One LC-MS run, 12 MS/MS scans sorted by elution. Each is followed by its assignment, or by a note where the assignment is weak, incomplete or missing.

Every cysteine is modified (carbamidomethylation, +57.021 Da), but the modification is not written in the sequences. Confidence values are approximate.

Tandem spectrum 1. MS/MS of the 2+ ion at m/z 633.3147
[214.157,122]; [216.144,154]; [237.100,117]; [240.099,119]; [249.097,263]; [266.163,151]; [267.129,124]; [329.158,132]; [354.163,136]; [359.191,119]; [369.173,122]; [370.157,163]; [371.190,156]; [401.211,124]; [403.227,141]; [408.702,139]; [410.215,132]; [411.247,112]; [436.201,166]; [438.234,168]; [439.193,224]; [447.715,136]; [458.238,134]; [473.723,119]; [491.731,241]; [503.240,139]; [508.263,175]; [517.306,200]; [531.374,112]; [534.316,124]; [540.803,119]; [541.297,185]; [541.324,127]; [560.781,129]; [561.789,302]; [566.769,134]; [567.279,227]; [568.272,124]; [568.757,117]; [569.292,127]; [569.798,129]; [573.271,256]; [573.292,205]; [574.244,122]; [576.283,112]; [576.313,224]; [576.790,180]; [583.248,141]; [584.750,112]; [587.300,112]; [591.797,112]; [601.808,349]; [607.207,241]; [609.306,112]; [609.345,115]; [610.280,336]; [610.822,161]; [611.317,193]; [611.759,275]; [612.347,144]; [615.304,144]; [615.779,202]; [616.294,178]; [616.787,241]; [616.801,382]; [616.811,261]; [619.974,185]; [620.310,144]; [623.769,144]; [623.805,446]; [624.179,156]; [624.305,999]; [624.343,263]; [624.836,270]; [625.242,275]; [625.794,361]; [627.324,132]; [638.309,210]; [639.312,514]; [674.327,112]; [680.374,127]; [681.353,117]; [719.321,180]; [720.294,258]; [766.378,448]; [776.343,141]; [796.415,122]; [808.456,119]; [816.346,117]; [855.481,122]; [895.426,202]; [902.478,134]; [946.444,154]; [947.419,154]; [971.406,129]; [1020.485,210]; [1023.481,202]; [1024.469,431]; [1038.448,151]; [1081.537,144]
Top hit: QLEQQAEYQK with an M+1 precursor (high, 99%)
Modifications: none
Calculated mass: 1263.6095 Da
Assignments:
438.234	y3
567.279	y4
638.309	y5
766.378	y6
447.715	y7^2
1023.481	y8
371.190	b3
620.310	y5-H2O
503.240	y8-H2O^2
354.163	b3-NH3
609.306	b5-H2O
610.280	b5-NH3
214.157	a2
623.805	p-H2O^2
624.305	p-NH3^2
639.312	y5 isotope

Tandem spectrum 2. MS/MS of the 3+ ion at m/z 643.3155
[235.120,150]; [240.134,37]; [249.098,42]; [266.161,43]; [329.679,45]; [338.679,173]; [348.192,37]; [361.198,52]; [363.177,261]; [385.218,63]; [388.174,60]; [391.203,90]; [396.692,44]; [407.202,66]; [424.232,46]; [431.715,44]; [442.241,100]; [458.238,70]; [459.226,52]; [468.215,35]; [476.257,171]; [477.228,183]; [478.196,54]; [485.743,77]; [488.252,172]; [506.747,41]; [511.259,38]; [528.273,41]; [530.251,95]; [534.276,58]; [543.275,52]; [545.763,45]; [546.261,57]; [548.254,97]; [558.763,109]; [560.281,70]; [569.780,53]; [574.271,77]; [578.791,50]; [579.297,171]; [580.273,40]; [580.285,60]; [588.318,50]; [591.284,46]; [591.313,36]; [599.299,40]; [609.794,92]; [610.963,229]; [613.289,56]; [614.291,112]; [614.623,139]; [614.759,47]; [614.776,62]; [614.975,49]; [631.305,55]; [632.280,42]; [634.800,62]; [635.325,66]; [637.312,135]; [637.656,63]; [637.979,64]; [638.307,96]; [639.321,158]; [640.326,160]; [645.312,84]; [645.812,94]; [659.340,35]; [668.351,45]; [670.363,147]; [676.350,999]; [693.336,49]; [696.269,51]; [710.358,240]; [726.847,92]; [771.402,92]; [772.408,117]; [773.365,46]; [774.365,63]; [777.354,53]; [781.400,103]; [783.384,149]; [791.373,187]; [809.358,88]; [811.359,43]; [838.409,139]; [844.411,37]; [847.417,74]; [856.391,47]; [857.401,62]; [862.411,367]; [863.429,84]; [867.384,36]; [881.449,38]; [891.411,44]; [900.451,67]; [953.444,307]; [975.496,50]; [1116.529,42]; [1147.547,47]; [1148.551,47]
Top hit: PHQIYAAGDLADPHGTHK (high, 99%)
Modifications: none
Calculated mass: 1926.9337 Da
Assignments:
385.218	y3
442.241	y4
579.297	y5
676.350	y6
338.679	y6^2
791.373	y7
862.411	y8
431.715	y8^2
975.496	y9
488.252	y9^2
545.763	y10^2
1147.547	y11
574.271	y11^2
609.794	y12^2
645.312	y13^2
726.847	y14^2
783.384	y15^2
847.417	y16^2
610.963	y17^3
235.120	b2
363.177	b3
476.257	b4
639.321	b5
710.358	b6
781.400	b7
391.203	b7^2
838.409	b8
953.444	b9
477.228	b9^2
891.411	b17^2
266.161	y2-H2O
424.232	y4-H2O
329.679	y6-H2O^2
773.365	y7-H2O
844.411	y8-H2O
459.226	b4-NH3
693.336	b6-NH3
468.215	b9-H2O^2
560.281	b11-H2O^2
637.312	p-H2O^3
348.192	int IYA
546.261	y10^2 isotope
645.812	y13^2 isotope
1148.551	y11 isotope

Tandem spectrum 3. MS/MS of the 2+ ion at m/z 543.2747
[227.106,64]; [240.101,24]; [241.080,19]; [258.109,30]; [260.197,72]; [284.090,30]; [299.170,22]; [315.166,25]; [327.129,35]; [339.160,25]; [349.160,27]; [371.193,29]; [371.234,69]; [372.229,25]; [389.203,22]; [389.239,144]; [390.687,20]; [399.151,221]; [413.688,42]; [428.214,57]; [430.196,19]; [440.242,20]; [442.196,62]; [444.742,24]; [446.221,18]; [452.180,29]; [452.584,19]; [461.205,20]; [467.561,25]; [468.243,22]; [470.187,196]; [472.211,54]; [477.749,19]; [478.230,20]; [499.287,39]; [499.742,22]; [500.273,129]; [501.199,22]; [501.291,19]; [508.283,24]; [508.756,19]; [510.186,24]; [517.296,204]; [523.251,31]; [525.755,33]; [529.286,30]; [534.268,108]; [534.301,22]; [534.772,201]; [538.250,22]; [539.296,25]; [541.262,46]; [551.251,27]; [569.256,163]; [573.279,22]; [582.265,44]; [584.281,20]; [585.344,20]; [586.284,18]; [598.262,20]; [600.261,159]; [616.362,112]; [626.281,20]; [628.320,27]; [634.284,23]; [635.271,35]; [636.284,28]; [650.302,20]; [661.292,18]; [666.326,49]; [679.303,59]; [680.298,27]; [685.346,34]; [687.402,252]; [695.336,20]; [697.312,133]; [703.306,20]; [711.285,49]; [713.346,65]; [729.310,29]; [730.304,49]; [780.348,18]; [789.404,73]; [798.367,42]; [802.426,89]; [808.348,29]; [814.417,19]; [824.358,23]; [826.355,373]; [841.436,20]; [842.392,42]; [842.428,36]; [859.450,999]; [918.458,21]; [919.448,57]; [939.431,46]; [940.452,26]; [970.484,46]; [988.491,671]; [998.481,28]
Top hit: PEGDAVQEIK (high, 99%)
Modifications: none
Calculated mass: 1084.5401 Da
Assignments:
260.197	y2
389.239	y3
517.296	y4
616.362	y5
687.402	y6
802.426	y7
859.450	y8
988.491	y9
399.151	b4
470.187	b5
569.256	b6
697.312	b7
826.355	b8
939.431	b9
499.287	y4-H2O
500.273	y4-NH3
841.436	y8-H2O
842.428	y8-NH3
970.484	y9-H2O
452.180	b5-H2O
551.251	b6-H2O
679.303	b7-H2O
808.348	b8-H2O
541.262	a6
534.268	p-H2O^2
258.109	int QE
299.170	int AVQ
371.193	int QEI
428.214	int AVQE

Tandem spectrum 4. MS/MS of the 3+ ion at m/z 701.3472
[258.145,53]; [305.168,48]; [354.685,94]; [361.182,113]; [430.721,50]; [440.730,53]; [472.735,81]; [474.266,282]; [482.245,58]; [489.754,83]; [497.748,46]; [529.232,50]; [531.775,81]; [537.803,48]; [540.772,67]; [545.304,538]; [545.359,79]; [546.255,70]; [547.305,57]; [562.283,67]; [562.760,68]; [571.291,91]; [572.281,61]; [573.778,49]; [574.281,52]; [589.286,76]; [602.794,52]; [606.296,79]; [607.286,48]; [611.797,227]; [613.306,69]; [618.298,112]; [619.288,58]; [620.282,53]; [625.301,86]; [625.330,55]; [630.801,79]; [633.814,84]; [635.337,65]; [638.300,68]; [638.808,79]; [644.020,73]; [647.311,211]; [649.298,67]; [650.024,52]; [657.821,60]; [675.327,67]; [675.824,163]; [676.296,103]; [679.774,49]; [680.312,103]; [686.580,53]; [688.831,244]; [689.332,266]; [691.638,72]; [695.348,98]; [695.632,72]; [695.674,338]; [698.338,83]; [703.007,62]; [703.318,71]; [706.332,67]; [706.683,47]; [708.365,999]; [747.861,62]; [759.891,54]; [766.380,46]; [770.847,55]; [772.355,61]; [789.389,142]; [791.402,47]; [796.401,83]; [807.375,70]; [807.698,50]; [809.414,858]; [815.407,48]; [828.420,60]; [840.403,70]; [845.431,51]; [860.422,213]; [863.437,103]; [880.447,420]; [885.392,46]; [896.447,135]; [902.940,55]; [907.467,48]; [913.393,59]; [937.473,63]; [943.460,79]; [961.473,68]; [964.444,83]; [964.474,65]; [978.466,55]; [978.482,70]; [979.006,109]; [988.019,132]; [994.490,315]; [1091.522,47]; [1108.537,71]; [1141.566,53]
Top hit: FKNNN(deam)GIATFNATYALGER (medium, 75%); FKNN(deam)NGIATFNATYALGER (very low, 10%); FKN(deam)NNGIATFNATYALGER (very low, 10%)
These differ only in where the modification sits.
Assignments for the first candidate:
361.182	y3
474.266	y4
545.304	y5
708.365	y6
354.685	y6^2
809.414	y7
880.447	y8
440.730	y8^2
994.490	y9
497.748	y9^2
1141.566	y10
571.291	y10^2
619.288	b5
676.296	b6
789.389	b7
860.422	b8
430.721	b8^2
961.473	b9
1108.537	b10
611.797	b11^2
647.311	b12^2
964.474	b18^2
791.402	y7-H2O
863.437	y8-NH3
562.283	y10-H2O^2
613.306	y11-NH3^2
772.355	b7-NH3
943.460	b9-H2O
472.735	b9-NH3^2
1091.522	b10-NH3
546.255	b10-NH3^2
602.794	b11-H2O^2
638.300	b12-H2O^2
638.808	b12-NH3^2
688.831	b13-H2O^2
689.332	b13-NH3^2
770.847	b14-NH3^2
695.348	p-H2O^3
695.674	p-NH3^3

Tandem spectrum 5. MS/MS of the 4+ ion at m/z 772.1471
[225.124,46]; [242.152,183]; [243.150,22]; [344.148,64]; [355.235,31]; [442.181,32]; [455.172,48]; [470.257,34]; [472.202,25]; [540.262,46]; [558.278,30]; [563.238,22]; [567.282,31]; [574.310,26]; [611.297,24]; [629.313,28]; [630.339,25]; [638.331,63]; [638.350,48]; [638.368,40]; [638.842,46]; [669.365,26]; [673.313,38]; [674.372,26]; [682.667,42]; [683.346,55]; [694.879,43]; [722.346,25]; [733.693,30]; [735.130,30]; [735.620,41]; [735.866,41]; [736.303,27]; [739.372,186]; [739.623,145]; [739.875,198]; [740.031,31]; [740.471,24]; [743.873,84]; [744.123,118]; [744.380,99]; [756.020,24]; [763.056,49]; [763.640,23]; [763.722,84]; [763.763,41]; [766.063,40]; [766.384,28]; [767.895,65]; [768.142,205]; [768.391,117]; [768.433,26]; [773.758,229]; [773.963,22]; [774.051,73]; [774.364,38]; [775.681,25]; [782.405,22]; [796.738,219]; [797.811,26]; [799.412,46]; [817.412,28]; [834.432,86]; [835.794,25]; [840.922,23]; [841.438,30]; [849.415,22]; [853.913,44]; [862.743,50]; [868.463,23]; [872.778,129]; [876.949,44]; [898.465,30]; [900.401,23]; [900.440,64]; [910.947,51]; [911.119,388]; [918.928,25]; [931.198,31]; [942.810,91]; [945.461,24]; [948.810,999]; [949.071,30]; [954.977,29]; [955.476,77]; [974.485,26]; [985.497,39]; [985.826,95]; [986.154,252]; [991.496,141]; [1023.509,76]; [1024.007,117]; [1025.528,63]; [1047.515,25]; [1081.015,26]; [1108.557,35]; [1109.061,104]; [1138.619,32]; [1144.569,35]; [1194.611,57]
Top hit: IQLDDITAGIHNNYELHLEQVEQHKK (high, 99%)
Modifications: none
Calculated mass: 3084.5629 Da
Assignments:
669.365	y5
768.433	y6
1025.528	y8
1138.619	y9
638.350	y10^2
694.879	y11^2
954.977	y15^2
1023.509	y16^2
682.667	y16^3
1108.557	y18^2
739.372	y18^3
763.056	y19^3
1194.611	y20^2
796.738	y20^3
834.432	y21^3
872.778	y22^3
911.119	y23^3
948.810	y24^3
991.496	y25^3
743.873	y25^4
242.152	b2
355.235	b3
470.257	b4
799.412	b7
849.415	b15^2
974.485	b17^2
225.124	b2-NH3
567.282	b5-H2O
782.405	b7-NH3
767.895	p-NH3^4
472.202	int QLDD
744.123	y25^4 isotope
744.380	y25^4 2nd isotope
768.142	p-NH3^4 isotope
768.391	p-NH3^4 2nd isotope
1024.007	y16^2 isotope

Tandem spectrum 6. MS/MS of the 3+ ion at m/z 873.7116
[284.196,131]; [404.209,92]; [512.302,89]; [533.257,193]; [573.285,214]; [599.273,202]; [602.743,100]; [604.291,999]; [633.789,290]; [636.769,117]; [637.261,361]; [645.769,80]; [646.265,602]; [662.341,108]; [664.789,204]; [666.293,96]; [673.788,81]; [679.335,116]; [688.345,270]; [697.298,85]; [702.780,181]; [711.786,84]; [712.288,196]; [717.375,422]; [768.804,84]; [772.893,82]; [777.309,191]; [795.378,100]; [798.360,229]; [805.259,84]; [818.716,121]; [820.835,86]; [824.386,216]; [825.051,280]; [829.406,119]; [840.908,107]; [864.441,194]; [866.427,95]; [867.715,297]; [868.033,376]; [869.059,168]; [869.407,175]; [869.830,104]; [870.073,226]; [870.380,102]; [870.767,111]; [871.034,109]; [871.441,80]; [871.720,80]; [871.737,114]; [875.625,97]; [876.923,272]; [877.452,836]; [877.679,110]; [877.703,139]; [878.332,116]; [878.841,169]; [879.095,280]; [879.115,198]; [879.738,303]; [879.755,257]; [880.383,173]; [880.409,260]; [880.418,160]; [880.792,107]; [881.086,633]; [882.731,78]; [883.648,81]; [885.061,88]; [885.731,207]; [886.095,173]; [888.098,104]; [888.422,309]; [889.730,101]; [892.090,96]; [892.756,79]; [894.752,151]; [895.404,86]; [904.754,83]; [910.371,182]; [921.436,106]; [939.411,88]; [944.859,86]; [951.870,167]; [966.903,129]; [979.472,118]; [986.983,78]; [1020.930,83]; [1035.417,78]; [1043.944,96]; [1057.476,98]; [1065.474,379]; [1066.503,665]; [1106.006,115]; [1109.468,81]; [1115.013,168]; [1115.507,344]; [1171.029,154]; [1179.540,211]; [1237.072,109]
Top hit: KSDEINDEGTN(deam)SMMSDFIAEQEK (low, 55%); KSDEIN(deam)DEGTNSMMSDFIAEQEK (very low, 30%)
These differ only in where the modification sits.
Assignments for the first candidate:
404.209	y3
533.257	y4
604.291	y5
717.375	y6
864.441	y7
979.472	y8
1066.503	y9
599.273	y10^2
664.789	y11^2
966.903	y17^2
573.285	b5
602.743	b11^2
646.265	b12^2
711.786	b13^2
777.309	b14^2
878.332	b16^2
951.870	b17^2
1043.944	b19^2
1179.540	y10-H2O
637.261	b12-H2O^2
702.780	b13-H2O^2
768.804	b14-NH3^2
869.830	b16-NH3^2
1035.417	b19-NH3^2
868.033	p-NH3^3
878.841	b16^2 isotope

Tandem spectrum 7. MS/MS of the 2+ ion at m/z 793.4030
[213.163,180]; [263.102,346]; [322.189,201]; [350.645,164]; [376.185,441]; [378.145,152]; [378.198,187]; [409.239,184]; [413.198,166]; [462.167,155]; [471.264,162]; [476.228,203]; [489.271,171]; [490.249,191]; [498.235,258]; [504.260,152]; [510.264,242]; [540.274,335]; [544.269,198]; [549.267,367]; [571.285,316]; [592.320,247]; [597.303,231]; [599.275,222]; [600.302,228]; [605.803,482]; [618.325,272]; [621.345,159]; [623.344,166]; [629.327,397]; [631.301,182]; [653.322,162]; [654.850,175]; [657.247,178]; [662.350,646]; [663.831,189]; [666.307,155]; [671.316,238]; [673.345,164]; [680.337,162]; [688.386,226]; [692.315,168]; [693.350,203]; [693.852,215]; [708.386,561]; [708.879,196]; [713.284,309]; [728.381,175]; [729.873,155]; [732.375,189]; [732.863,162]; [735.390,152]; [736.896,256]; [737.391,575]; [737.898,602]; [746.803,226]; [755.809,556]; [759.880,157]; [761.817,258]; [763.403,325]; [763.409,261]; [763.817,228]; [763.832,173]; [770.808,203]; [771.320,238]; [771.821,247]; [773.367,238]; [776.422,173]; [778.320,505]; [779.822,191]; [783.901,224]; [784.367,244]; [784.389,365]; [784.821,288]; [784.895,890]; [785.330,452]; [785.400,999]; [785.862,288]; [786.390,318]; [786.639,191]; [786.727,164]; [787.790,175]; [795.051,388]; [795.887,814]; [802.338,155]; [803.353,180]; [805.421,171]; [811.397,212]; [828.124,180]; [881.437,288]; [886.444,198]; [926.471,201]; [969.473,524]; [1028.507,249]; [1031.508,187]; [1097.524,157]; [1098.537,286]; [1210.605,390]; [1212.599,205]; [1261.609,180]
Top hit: unidentified

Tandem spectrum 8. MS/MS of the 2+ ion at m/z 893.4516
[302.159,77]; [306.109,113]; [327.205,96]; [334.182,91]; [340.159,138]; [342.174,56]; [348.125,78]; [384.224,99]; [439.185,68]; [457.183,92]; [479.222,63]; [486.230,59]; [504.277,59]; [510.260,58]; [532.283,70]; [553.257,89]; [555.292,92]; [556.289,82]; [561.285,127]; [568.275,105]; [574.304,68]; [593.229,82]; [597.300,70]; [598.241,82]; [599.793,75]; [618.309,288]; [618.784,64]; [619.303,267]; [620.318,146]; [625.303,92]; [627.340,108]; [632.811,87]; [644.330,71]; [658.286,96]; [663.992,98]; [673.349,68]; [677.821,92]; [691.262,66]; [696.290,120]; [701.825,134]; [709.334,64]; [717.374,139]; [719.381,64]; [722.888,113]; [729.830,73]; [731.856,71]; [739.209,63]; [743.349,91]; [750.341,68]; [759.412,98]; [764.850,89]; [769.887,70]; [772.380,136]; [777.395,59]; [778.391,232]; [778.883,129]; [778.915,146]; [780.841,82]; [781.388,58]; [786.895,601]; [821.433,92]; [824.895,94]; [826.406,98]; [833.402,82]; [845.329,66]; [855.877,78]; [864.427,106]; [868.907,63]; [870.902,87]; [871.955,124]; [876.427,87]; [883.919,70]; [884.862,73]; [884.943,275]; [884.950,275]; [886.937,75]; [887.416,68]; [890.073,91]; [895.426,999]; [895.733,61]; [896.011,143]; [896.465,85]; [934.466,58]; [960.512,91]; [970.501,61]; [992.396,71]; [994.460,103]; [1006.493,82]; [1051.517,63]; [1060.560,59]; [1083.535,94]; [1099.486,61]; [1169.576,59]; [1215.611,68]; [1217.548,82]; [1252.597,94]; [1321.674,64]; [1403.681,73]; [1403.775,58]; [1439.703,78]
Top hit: NVLGGNN(deam)GVGSVVGDLDAK (medium, 70%); NVLGGN(deam)NGVGSVVGDLDAK (very low, 5%)
These differ only in where the modification sits.
Assignments for the first candidate:
561.285	y5
618.309	y6
717.374	y7
960.512	y10
786.895	y17^2
327.205	b3
384.224	b4
555.292	b6
826.406	b9
778.391	y17-NH3^2
709.334	b8-H2O
1051.517	b12-H2O
884.943	p-NH3^2

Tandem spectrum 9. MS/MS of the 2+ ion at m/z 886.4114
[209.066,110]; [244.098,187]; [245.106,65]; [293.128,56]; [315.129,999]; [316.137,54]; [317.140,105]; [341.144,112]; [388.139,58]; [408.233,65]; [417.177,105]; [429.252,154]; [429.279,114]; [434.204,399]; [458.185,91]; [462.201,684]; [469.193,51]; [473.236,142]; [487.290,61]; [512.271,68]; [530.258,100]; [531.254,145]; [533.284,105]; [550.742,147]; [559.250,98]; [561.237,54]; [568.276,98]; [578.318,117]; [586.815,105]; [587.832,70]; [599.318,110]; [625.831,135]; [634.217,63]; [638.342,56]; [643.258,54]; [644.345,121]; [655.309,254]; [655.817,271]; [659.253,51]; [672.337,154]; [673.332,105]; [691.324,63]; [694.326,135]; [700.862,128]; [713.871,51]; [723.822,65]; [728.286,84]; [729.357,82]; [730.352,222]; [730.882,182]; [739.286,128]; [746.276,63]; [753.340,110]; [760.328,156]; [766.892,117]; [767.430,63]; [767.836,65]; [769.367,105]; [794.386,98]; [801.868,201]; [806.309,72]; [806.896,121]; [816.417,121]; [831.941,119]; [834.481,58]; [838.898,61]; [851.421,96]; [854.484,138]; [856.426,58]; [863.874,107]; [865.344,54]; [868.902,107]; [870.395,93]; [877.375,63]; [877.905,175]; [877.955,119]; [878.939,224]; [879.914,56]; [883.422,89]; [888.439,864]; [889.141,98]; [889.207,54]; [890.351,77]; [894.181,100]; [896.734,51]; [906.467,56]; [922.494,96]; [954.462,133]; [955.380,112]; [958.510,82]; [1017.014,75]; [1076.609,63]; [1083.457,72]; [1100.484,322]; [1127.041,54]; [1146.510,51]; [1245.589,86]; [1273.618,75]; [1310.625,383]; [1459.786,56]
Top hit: NEAFPIPYSEFN(deam)NTK (very low, 25%); NEAFPIPYSEFNN(deam)TK (very low, 15%)
These differ only in where the modification sits.
Assignments for the first candidate:
753.340	y6
1100.484	y9
550.742	y9^2
1310.625	y11
655.817	y11^2
729.357	y12^2
315.129	b3
462.201	b4
559.250	b5
672.337	b6
1083.457	y9-NH3
655.309	b6-NH3
434.204	a4
531.254	a5
877.905	p-NH3^2
429.252	int AFPI

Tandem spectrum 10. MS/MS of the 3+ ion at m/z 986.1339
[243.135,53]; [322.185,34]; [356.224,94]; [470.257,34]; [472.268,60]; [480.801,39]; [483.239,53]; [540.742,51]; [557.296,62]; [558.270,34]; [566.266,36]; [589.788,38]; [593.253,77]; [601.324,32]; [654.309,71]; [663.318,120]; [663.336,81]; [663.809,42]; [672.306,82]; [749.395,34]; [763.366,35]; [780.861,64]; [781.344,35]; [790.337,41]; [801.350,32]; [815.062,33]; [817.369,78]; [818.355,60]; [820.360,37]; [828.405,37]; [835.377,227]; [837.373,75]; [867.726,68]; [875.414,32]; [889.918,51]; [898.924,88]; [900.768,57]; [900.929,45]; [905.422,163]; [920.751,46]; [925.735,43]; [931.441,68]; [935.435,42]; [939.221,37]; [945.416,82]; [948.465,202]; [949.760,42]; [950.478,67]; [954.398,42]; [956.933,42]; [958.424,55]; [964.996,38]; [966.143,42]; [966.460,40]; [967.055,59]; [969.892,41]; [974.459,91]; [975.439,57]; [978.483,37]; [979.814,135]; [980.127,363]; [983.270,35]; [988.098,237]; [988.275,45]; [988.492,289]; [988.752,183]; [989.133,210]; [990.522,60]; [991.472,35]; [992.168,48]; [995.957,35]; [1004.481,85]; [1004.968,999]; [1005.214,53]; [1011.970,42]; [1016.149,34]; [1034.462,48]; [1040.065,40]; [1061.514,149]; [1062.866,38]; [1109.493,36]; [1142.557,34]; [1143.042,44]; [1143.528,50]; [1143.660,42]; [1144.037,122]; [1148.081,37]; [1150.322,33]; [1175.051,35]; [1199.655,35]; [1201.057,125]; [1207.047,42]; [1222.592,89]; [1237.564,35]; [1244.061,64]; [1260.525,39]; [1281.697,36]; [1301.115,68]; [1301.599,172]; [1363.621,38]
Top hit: ELINSDYIPDSGDVIFVNN(deam)HLCAHGR (low, 45%); ELINSDYIPDSGDVIFVN(deam)NHLCAHGR (low, 40%)
These differ only in where the modification sits.
Assignments for the first candidate:
589.788	y10^2
663.318	y11^2
898.924	y16^2
1004.968	y18^2
1061.514	y19^2
1143.042	y20^2
1244.061	y22^2
1301.115	y23^2
905.422	y24^3
243.135	b2
356.224	b3
470.257	b4
557.296	b5
835.377	b7
948.465	b8
889.918	y16-H2O^2
995.957	y18-H2O^2
654.309	b6-H2O
817.369	b7-H2O
818.355	b7-NH3
931.441	b8-NH3
1142.557	b10-H2O
1143.528	b10-NH3
980.127	p-H2O^3

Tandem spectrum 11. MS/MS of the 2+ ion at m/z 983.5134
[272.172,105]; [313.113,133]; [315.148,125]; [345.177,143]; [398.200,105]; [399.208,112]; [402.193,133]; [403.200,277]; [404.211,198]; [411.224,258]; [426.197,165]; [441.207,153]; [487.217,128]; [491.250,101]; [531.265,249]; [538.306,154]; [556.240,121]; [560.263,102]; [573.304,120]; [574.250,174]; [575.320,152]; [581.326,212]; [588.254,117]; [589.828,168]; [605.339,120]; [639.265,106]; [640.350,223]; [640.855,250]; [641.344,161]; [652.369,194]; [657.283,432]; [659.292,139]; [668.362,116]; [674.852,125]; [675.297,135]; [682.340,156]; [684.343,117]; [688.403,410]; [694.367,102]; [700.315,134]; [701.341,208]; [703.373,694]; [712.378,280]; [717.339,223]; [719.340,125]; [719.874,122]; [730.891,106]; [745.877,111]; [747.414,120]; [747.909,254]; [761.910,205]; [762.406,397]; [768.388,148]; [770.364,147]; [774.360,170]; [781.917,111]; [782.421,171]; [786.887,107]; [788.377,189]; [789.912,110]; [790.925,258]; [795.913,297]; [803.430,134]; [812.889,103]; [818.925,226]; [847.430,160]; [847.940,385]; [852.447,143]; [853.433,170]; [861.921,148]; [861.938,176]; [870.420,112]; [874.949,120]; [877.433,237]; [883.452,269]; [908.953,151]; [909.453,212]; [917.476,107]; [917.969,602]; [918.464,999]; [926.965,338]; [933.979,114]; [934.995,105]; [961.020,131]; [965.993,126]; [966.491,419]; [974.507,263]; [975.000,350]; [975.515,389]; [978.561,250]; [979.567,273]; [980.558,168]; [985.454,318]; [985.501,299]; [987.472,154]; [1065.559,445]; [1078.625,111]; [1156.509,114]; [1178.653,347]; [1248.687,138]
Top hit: SAIMQWGNVGGLVAGLYTK with an M+1 precursor (medium, 70%)
Assignments:
411.224	y3
581.326	y5
652.369	y6
978.561	y10
1248.687	y13
781.917	y15^2
847.430	y16^2
403.200	b4
531.265	b5
717.339	b6
774.360	b7
987.472	b9
700.315	b6-NH3
974.507	p-NH3^2
782.421	y15^2 isotope
975.000	p-NH3^2 isotope
979.567	y10 isotope

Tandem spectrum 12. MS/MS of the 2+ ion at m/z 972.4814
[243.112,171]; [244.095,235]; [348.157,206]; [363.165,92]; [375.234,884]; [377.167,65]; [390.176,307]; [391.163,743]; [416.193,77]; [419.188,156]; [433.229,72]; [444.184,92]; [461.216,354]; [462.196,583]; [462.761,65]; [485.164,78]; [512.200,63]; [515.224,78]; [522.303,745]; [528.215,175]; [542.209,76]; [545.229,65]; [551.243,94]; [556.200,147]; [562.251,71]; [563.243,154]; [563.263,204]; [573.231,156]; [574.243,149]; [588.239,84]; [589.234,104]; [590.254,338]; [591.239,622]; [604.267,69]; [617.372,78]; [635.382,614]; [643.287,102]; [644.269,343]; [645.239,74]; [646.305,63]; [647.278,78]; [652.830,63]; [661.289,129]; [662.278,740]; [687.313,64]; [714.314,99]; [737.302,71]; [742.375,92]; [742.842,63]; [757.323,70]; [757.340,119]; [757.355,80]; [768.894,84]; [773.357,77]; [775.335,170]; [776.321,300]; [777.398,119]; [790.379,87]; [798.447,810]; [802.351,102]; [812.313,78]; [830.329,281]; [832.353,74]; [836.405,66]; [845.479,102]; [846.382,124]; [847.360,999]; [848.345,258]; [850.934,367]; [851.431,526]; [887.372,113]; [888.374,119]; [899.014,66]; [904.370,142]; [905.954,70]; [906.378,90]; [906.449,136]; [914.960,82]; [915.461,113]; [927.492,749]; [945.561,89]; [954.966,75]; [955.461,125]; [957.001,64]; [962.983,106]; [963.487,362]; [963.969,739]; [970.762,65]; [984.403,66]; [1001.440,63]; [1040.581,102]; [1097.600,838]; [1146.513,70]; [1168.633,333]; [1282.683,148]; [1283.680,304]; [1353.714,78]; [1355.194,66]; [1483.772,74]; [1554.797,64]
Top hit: N(deam)QFAEANAGLEYLFSLR (high, 98%)
Modifications: deamidation on N1
Calculated mass: 1942.9425 Da
Assignments:
375.234	y3
522.303	y4
635.382	y5
798.447	y6
927.492	y7
1040.581	y8
1097.600	y9
1168.633	y10
1282.683	y11
1353.714	y12
777.398	y14^2
850.934	y15^2
914.960	y16^2
244.095	b2
391.163	b3
462.196	b4
591.239	b5
662.278	b6
776.321	b7
847.360	b8
904.370	b9
1146.513	b11
617.372	y5-H2O
768.894	y14-NH3^2
905.954	y16-H2O^2
906.449	y16-NH3^2
444.184	b4-H2O
573.231	b5-H2O
644.269	b6-H2O
645.239	b6-NH3
830.329	b8-NH3
363.165	a3
563.243	a5
963.487	p-H2O^2
963.969	p-NH3^2
348.157	int FAE
851.431	y15^2 isotope
915.461	y16^2 isotope

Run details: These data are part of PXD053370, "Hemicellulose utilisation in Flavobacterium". Organism of origin: Flavobacterium sp. F52. Whole-cell proteomics of Flavobacterium strains grown on xyloglucan versus glucose as sole carbon source to identify the machinery for xyloglucan utilisation. Triplicate cultures were compared by label-free quantification, revealing an induced polysaccharide utilisation locus (XyGUL). Sample details: strain: DSM2064 (UW101); material: whole cells; medium: minimal A medium with xyloglucan. The proteins underwent trypsin digestion. Measured on Orbitrap Fusion.